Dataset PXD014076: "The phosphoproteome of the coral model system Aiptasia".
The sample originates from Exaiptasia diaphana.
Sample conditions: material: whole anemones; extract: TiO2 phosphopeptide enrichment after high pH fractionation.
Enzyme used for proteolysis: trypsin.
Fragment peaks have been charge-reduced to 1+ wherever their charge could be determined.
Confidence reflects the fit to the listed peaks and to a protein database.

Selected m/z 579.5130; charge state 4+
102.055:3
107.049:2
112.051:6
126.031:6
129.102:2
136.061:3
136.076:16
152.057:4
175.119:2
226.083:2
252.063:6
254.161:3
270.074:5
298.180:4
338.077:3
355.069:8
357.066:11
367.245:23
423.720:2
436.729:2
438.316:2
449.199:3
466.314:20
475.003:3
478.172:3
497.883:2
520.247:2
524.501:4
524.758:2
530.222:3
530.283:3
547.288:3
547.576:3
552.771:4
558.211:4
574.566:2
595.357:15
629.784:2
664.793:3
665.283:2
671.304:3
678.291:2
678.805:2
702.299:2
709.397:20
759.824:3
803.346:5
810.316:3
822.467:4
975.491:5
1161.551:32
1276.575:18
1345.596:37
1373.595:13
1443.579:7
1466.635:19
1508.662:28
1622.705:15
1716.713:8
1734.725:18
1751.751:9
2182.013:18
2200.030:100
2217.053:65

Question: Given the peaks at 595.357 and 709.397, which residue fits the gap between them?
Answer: That is a gap of 114.040, so it matches asparagine (N) (residue mass 114.043).

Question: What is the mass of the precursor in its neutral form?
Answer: First m/z − 1.00728, then × 4: 2314.023 Da.

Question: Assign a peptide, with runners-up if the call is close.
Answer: {"RPLVENYS[+79.9663]DGEEEEEKRR": 0.99}

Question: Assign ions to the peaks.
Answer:
  102.055 Imm-E
  136.076 Imm-Y
  175.119 y1
  254.161 b2
  298.180 b5(2+)
  367.245 b3
  423.720 y6(2+)
  436.729 b7(2+)
  438.316 a4
  466.314 b4
  552.771 y8(2+)
  595.357 b5
  629.784 y10-H2O(2+)
  709.397 b6
  975.491 y7
  1161.551 y9
  1276.575 y10
  1345.596 y11-H3PO4
  1443.579 y11
  1508.662 y12-H3PO4
  1622.705 y13-H3PO4
  1751.751 y14-H3PO4

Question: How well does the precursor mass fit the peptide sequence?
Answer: +0.1 ppm, based on a calculated m/z of 579.5129.